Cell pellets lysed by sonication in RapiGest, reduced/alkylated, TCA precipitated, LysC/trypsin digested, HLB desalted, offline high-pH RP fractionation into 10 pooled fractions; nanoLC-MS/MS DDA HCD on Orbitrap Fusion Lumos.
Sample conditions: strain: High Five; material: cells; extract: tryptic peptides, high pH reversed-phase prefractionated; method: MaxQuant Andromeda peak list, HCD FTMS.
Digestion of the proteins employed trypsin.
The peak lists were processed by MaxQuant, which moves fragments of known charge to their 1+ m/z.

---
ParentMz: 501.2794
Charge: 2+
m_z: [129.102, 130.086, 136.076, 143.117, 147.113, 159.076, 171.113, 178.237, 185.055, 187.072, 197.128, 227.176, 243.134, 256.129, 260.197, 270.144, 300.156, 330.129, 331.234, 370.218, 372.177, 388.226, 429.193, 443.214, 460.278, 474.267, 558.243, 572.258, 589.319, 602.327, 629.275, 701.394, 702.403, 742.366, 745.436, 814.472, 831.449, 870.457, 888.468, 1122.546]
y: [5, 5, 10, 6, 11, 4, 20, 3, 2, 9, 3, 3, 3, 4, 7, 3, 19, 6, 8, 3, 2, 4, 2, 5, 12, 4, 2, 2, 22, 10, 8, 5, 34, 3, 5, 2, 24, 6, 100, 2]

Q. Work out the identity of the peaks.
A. 129.10 (y1-H2O) | 130.09 (y1-NH3) | 143.12 (a2) | 147.11 (y1) | 159.08 (int(GE-CO)) | 171.11 (b2) | 187.07 (int(GE)) | 243.13 (int(EI)) | 260.20 (y2) | 300.16 (b3) | 330.13 (int(EEA)) | 331.23 (y3) | 372.18 (int(EIE)) | 443.21 (int(IEEA)) | 460.28 (y4) | 589.32 (y5) | 702.40 (y6) | 742.37 (b7) | 831.45 (y7) | 870.46 (y8-H2O) | 888.47 (y8)

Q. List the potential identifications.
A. LGEIEEAIK - 99%

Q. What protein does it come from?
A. RNA helicase (LOC113499817, A0A7E5W6M3, Trichoplusia ni), residues 364 to 372.

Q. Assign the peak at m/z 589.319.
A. m/z 589.319 is assigned as y5, that is, the last 5 residues (EEAIK), charge 1+.

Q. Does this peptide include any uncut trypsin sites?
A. Zero.

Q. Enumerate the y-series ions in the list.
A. y1, y2, y3, y4, y5, y6, y7 and y8.